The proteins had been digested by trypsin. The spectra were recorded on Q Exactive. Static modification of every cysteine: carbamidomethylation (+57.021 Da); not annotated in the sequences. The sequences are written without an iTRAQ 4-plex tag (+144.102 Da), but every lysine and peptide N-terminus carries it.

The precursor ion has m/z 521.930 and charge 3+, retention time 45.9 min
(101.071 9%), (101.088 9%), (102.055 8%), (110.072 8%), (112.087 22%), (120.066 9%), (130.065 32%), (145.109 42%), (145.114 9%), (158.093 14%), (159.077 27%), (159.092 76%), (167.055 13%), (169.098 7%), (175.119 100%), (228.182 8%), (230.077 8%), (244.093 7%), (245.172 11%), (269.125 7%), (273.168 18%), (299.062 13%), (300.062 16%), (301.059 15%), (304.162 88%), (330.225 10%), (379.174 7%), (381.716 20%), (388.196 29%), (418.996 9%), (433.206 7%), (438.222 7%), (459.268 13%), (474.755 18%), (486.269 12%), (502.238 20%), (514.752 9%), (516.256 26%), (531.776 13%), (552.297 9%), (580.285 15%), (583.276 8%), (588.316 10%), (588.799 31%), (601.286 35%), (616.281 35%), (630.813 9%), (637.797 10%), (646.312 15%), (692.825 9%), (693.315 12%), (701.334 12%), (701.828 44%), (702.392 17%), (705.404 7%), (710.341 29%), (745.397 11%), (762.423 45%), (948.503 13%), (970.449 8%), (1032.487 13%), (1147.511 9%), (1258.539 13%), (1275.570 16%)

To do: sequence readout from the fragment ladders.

Precursor record: m/z 521.930 | charge 3+ | neutral mass 1562.768 Da.

Here is the y series, read from the C-terminus and starting from water plus a proton (19.018):
y1 175.119: +156.101 = R
y2 304.162: +129.043 = E
y3 433.206: +129.044 = E
y4 705.404: +272.198 = K(+144.10)
y5 762.423: +57.019 = G
y6 948.503: +186.080 = W
MH+ - last y ion: 615.27 = a gap (residues unknown)

b ions, from the N-terminus, starting at a proton (1.007):
b1 273.168: +272.161 = Q with the terminal +144.10
b2 388.196: +115.028 = D
b3 502.238: +114.042 = N
b4 616.281: +114.043 = N

Match: QDNNWGKEER, calculated mass 1562.768 Da.

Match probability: 0.99
Fragment assignments:
y1+ +R	175.119
y2+ +E	304.162
y3+ +E	433.206
y4+ +K	705.404
y5+ +G	762.423
y5++	381.716
y6+ +W	948.503
y6++	474.755
y7++ +N	531.776
y8++ +N	588.799
y9++ +D	646.312
b1+ +Q	273.168
b2+ +D	388.196
b3+ +N	502.238
b4+ +N	616.281
b8++	630.813
y1-NH3+	158.093
y5-NH3+	745.397
y8-NH3++	580.285
y9-NH3++	637.797
a1+	245.172
precursor-NH3+++	516.256
int(DN)	230.077
int(GK)	330.225
int(GKE)	459.268
int(GKEE)	588.316
immonium Q	101.071
immonium E	102.055
immonium R-NH3	112.087
immonium W	159.092
cleaved tag	145.109